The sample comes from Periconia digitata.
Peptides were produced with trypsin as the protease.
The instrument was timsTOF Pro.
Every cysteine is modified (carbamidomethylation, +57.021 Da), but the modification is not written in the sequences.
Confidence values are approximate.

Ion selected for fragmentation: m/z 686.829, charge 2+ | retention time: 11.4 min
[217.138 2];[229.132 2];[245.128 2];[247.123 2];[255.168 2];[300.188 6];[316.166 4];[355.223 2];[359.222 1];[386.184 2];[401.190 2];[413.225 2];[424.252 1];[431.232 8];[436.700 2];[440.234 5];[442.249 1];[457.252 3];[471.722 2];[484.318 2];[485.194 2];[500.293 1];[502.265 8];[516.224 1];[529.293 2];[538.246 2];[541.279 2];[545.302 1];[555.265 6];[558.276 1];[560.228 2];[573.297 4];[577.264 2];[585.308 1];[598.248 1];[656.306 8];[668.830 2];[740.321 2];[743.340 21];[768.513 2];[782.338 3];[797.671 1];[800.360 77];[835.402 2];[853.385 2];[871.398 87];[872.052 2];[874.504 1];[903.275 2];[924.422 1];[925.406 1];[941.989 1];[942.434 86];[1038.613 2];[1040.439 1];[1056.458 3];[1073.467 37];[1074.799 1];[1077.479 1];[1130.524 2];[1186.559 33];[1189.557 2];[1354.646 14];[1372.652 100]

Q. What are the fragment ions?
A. 440.234 -> y4, 555.265 -> y5 +D, 656.306 -> y6 +T, 743.340 -> y7 +S, 800.360 -> y8 +G, 871.398 -> y9 +A, 942.434 -> y10 +A, 471.722 -> y10(2+), 1073.467 -> y11 +M, 1186.559 -> y12 +L, 300.188 -> b3 +SVL, 431.232 -> b4 +M, 502.265 -> b5 +A, 573.297 -> b6 +A, 229.132 -> y2-NH3, 782.338 -> y8-H2O, 853.385 -> y9-H2O, 924.422 -> y10-H2O, 925.406 -> y10-NH3, 1056.458 -> y11-NH3, 413.225 -> b4-H2O, 1372.652 -> precursor, 316.166 -> internal-LMA

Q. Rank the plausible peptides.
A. SVLMAAGSTDGHAR
Confidence in the match: 0.99

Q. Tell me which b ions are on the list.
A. b3, b4, b5 and b6.